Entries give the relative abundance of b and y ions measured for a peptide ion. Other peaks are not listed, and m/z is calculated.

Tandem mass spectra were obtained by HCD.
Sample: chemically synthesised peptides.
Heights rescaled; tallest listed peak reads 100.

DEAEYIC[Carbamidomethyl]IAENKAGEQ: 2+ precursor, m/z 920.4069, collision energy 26
147.076 | 55 = y1; 245.077 | 64 = b2; 316.114 | 65 = b3; 333.140 | 9 = y3; 404.178 | 8 = y4; 445.157 | 87 = b4;
532.273 | 22 = y5; 608.220 | 72 = b5; 646.315 | 41 = y6; 721.304 | 39 = b6; 775.358 | 43 = y7; 846.395 | 91 = y8;
881.335 | 22 = b7; 959.479 | 42 = y9; 994.419 | 14 = b8; 1065.456 | 9 = b9; 1119.510 | 100 = y10; 1232.594 | 37 = y11;
1395.657 | 11 = y12

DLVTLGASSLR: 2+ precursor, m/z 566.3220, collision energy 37
175.119 | 14 = y1; 229.118 | 72 = b2; 288.203 | 3 = y2; 328.187 | 11 = b3; 352.208 | 1 = y7(2+); 375.235 | 4 = y3;
429.234 | 8 = b4; 462.267 | 10 = y4; 533.304 | 13 = y5; 590.326 | 100 = y6; 703.410 | 41 = y7; 804.457 | 92 = y8;
903.526 | 21 = y9

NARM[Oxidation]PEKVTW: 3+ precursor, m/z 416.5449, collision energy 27
171.598 | 8 = b3(2+); 186.087 | 12 = b2; 205.097 | 100 = y1; 245.116 | 18 = b4(2+); 306.145 | 75 = y2; 342.188 | 20 = b3;
358.163 | 4 = b6(2+); 380.205 | 34 = y6(2+); 422.211 | 12 = b7(2+); 453.723 | 4 = y7(2+); 471.745 | 33 = b8(2+); 489.224 | 24 = b4;
522.269 | 44 = b9(2+); 531.774 | 70 = y8(2+); 533.308 | 35 = y4; 567.292 | 93 = y9(2+); 662.351 | 8 = y5; 715.319 | 22 = b6;
759.404 | 42 = y6; 843.414 | 7 = b7

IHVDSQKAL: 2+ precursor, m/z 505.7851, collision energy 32
132.102 | 8 = y1; 203.139 | 14 = y2; 251.150 | 100 = b2; 331.234 | 17 = y3; 350.219 | 26 = b3; 404.719 | 3 = b7(2+);
440.238 | 20 = b8(2+); 449.243 | 64 = y8(2+); 459.293 | 2 = y4; 465.246 | 11 = b4; 546.325 | 8 = y5; 552.278 | 9 = b5;
661.352 | 16 = y6; 680.336 | 19 = b6; 760.420 | 38 = y7; 808.431 | 7 = b7; 879.468 | 1 = b8; 897.479 | 5 = y8

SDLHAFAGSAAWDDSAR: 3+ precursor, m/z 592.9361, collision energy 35
175.119 | 25 = y1; 203.066 | 2 = b2; 246.156 | 5 = y2; 333.188 | 43 = y3; 371.680 | 1 = b7(2+); 375.164 | 5 = y6(2+);
400.190 | 1 = b8(2+); 410.683 | 1 = y7(2+); 443.706 | 2 = b9(2+); 448.215 | 53 = y4; 453.209 | 21 = b4; 479.225 | 3 = b10(2+);
524.246 | 35 = b5; 563.242 | 100 = y5; 665.297 | 1 = b13(2+); 671.315 | 22 = b6; 742.352 | 17 = b7; 749.321 | 78 = y6;
799.373 | 11 = b8; 820.358 | 30 = y7; 886.405 | 12 = b9; 891.396 | 5 = y8; 957.442 | 9 = b10; 978.428 | 1 = y9;
1028.480 | 10 = b11; 1035.449 | 1 = y10